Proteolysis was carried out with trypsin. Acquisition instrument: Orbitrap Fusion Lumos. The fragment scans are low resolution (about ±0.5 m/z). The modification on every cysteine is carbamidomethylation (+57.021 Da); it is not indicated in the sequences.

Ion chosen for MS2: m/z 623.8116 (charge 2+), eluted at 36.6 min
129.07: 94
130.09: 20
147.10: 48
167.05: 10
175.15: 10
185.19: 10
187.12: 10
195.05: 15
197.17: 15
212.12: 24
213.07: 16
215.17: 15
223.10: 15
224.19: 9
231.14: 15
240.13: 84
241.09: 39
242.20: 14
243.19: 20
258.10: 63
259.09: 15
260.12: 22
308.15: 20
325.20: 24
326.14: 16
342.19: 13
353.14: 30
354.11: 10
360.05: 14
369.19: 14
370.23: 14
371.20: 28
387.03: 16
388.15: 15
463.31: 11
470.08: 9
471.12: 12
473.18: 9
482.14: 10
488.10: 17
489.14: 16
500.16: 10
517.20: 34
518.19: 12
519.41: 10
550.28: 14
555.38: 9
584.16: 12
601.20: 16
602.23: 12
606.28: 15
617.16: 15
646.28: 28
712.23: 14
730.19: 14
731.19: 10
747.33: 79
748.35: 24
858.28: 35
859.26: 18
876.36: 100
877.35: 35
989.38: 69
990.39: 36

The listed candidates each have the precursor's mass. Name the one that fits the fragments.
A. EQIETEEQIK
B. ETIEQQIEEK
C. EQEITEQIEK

A
Count the b and y ions that match: 14 for A, 7 for B and 11 for C.

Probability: 98%
Marked peaks: 876.36 is y7, 129.07 is y1-H2O, 240.13 is b2-H2O, 747.33 is y6, 989.38 is y8, 258.10 is b2, 147.10 is y1, 990.39 is y8 13C, 877.35 is y7 13C, 517.20 is y4, 353.14 is b3-H2O, 646.28 is y5, 371.20 is b3 or y3-NH3, 748.35 is y6 13C, 260.12 is y2, 601.20 is b5, 388.15 is y3, 370.23 is y3-H2O, 712.23 is b6-H2O, 730.19 is b6, 518.19 is y4 13C, 584.16 is b5-NH3, 482.14 is b4-H2O, 500.16 is b4